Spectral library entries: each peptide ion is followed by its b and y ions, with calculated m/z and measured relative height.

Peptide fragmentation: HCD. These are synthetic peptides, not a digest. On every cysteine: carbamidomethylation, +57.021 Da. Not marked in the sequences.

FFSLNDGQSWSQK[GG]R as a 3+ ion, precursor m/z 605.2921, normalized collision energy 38
175.119 270 y1
295.144 170 b2
382.176 110 b3
417.257 140 y2
545.315 220 y3
609.303 20 b5
632.347 999 y4
660.308 30 y10^2
724.330 20 b6
760.366 10 y12^2
818.427 470 y5
905.459 689 y6
1033.517 100 y7
1090.539 240 y8
1205.566 130 y9
1319.609 100 y10

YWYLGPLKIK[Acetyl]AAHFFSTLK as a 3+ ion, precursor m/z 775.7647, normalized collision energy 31
147.113 140 y1
260.197 30 y2
350.150 819 b2
448.277 40 y4
513.213 230 b3
595.345 50 y5
716.919 140 y12^2
742.413 70 y6
821.988 260 y14^2
850.498 699 y15^2
879.472 130 y7
907.040 579 y16^2
950.509 130 y8
988.572 999 y17^2
1021.547 170 y9
1081.612 90 y18^2
1191.652 170 y10
1304.736 140 y11
1432.831 40 y12

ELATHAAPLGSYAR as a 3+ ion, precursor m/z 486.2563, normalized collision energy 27
175.119 30 y1
205.113 20 y3^2
243.134 30 b2
246.156 60 y2
248.629 30 y4^2
277.140 20 y5^2
347.680 20 b7^2
382.208 280 y7^2
396.206 40 b8^2
409.219 130 y3
496.251 150 y4
521.775 50 y10^2
553.273 999 y5
572.299 30 y11^2
606.306 70 b12^2
607.817 130 y12^2
623.315 30 b6
664.359 20 y13^2
666.357 200 y6
694.352 150 b7
763.410 210 y7
834.447 40 y8
905.484 30 y9

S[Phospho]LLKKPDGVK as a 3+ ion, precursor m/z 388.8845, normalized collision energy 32
147.113 410 y1
246.181 40 y2
258.145 340 y5^2
281.090 20 b2
303.203 420 y3
322.192 70 y6^2
386.240 290 y7^2
418.230 210 y4
442.782 300 y8^2
499.324 30 y9^2
515.282 999 y5
643.377 470 y6
771.472 110 y7
884.556 10 y8

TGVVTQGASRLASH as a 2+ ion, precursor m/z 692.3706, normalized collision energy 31
156.077 819 y1
159.076 120 b2
243.109 470 y2
258.145 999 b3
314.146 100 y3
357.213 300 b4
427.230 50 y4
458.261 110 b5
514.268 400 y10^2
535.801 40 b11^2
563.802 569 y11^2
583.331 50 y5
586.320 80 b6
613.336 130 y12^2
641.847 70 y13^2
643.341 30 b7
670.363 180 y6
714.378 40 b8
741.400 150 y7
798.422 789 y8
926.480 519 y9
957.511 50 b10
1027.528 989 y10
1070.595 80 b11
1126.596 260 y11
1141.632 310 b12
1228.664 370 b13

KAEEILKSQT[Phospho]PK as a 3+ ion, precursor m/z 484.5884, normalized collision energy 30
147.113 192 y1
200.139 51 b2
244.166 999 y2
320.639 26 y5^2
384.686 154 y6^2
425.180 38 y3
458.225 154 b4
497.770 77 y8^2
514.293 26 b9^2
562.292 90 y9^2
571.309 372 b5
626.813 141 y10^2
640.270 743 y5
662.331 769 y11^2
684.393 243 b6
768.365 372 y6
812.488 26 b7
881.449 141 y7
994.533 26 y8

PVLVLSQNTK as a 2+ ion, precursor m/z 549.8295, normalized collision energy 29
147.113 20 y1
197.128 529 b2
248.160 10 y2
310.213 380 b3
362.203 50 y3
409.281 130 b4
490.262 20 y4
522.365 20 b5
577.294 300 y5
690.378 519 y6
789.446 460 y7
902.531 999 y8
1001.599 190 y9

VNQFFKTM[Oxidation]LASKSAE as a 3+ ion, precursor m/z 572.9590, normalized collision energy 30
148.060 793 y1
214.119 628 b2
219.098 134 y2
306.130 82 y3
342.177 268 b3
426.710 41 y8^2
434.225 134 y4
477.234 72 y9^2
489.246 51 b4
521.257 463 y5
541.282 484 y10^2
592.294 433 y6
598.810 41 b10^2
614.816 999 y11^2
688.350 865 y12^2
705.378 258 y7
706.374 62 b12^2
752.379 402 y13^2
785.408 82 b14^2
809.401 309 y14^2
852.413 103 y8
953.461 175 y9
1081.556 103 y10
1228.624 51 y11
1375.693 31 y12

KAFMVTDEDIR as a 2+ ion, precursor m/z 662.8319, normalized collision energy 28
175.119 70 y1
200.139 110 b2
288.203 999 y2
347.208 90 b3
403.230 30 y3
478.248 90 b4
532.273 120 y4
577.317 140 b5
647.299 70 y5
678.364 30 b6
748.347 350 y6
793.391 80 b7
847.416 320 y7
922.434 20 b8
978.456 290 y8
1037.461 430 b9
1125.525 400 y9
1150.545 20 b10
1196.562 260 y10

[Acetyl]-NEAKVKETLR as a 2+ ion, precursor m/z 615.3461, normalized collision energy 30
175.119 310 y1
286.103 949 b2
288.203 60 y2
357.140 450 b3
373.232 20 y6^2
389.251 260 y3
437.279 270 y7^2
472.798 569 y8^2
485.235 50 b4
518.293 350 y4
537.319 200 y9^2
584.304 310 b5
646.388 899 y5
712.399 20 b6
745.457 999 y6
841.441 30 b7
873.552 410 y7
944.589 180 y8
1055.573 30 b9
1073.631 60 y9

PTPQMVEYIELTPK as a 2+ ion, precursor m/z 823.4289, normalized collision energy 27
199.108 70 b2
244.166 120 y2
345.213 50 y3
424.219 20 b4
458.297 20 y4
555.260 20 b5
587.340 30 y5
654.328 20 b6
675.852 10 y11^2
700.424 20 y6
724.379 999 y12^2
774.903 70 y13^2
863.487 60 y7
992.530 110 y8
1091.598 120 y9
1188.561 10 b10
1222.639 180 y10
1350.697 40 y11
1447.750 120 y12

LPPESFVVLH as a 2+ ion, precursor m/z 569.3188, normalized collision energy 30
156.077 230 y1
211.144 210 b2
269.161 80 y2
368.229 50 y3
464.250 170 y8^2
467.298 20 y4
512.777 999 y9^2
614.366 10 y5
701.398 40 y6
770.408 10 b7
830.441 20 y7
869.477 80 b8
927.493 410 y8
1024.546 20 y9

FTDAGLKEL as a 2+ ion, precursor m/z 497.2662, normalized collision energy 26
132.102 110 y1
249.123 430 b2
261.145 20 y2
364.150 170 b3
389.239 180 y3
423.732 30 y8^2
431.719 70 b8^2
435.187 60 b4
492.209 20 b5
502.324 50 y4
559.345 270 y5
605.293 40 b6
630.382 270 y6
733.388 30 b7
745.409 999 y7
846.457 380 y8
862.430 140 b8

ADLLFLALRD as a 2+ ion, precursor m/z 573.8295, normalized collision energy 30
187.071 70 b2
290.146 70 y2
300.155 549 b3
403.230 110 y3
413.239 90 b4
474.267 330 y4
560.308 50 b5
587.351 480 y5
673.392 20 b6
734.420 999 y6
847.504 320 y7
960.588 50 y8
1075.615 10 y9